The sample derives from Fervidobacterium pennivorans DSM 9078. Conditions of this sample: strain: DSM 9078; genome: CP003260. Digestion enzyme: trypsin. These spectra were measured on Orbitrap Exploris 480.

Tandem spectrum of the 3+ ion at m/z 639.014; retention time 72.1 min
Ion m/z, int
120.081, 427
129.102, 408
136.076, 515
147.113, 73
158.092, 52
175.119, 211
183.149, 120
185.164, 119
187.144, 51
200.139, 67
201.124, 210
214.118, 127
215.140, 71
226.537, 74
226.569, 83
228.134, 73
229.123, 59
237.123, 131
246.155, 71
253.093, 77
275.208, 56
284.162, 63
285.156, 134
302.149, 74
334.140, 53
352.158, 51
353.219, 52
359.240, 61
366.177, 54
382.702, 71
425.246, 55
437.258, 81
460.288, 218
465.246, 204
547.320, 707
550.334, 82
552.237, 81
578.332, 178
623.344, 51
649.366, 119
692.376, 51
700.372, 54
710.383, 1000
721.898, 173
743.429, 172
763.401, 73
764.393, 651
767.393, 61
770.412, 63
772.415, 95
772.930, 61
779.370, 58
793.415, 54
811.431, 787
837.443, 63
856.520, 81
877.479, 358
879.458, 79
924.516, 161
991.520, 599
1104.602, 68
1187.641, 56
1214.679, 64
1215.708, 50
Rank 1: IVDHIADINLTYSTIAR
Estimated confidence: very high
Bond coverage: 13 of 16; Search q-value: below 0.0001; Protein match: UDP-N-acetylglucosamine 2-epimerase (Ferpe_0106, H9U9S5); Protein positions: 138-154; Species: Fervidobacterium pennivorans; Neutral mass: 1914.020 Da; Stretches of unproven order: I1-H4
What each peak is: 175.119 (y1); 246.155 (y2); 359.240 (y3); 460.288 (y4); 547.320 (y5); 710.383 (y6); 811.431 (y7); 924.516 (y8); 465.246 (b4); 578.332 (b5); 649.366 (b6); 764.393 (b7); 382.702 (b7++); 877.479 (b8); 991.520 (b9); 1104.602 (b10); 158.092 (y1-NH3); 692.376 (y6-H2O); 793.415 (y7-H2O); 1187.641 (b11-H2O); 185.164 (a2); 550.334 (a5); 187.144 (LT-CO internal); 200.139 (IN-CO internal); 215.140 (LT internal); 228.134 (IN internal); 253.093 (DH internal); 366.177 (DHI internal); 136.076 (imm Y)